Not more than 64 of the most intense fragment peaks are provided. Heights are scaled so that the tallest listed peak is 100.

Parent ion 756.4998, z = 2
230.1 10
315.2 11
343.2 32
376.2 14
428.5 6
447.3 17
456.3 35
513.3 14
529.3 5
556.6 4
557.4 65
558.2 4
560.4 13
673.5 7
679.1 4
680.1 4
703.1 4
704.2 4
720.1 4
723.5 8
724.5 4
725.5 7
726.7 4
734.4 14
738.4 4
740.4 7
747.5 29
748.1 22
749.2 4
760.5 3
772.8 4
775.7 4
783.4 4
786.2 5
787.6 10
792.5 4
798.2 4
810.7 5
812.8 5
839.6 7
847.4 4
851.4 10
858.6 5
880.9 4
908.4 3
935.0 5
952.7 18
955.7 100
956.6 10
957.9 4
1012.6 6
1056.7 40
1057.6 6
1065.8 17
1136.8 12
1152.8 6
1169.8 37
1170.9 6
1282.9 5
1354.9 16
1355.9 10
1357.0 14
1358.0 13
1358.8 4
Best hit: (+229.16)-DK(+229.16)HILAK(+229.16) (confidence 98%)
Calculated mass: 1510.9804 Da
Mass error: +3.1 ppm
Intensity explained: 18%
Bonds covered: 5 of 6
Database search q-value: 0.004
Neutral mass: 1510.985 Da
What each peak is: 376.2 is y1 | 447.3 is y2 | 560.4 is y3 | 673.5 is y4 | 747.5 is precursor-18^2 | 810.7 is y5 | 839.6 is b3 | 952.7 is b4 | 1065.8 is b5 | 1136.8 is b6

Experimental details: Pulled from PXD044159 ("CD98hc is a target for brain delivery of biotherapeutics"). The sample comes from Homo sapiens. Peptides were generated by digestion with trypsin. Instrument and fragmentation method: Orbitrap Fusion, CID. Fragment masses are of low resolution, good to about 0.5 m/z.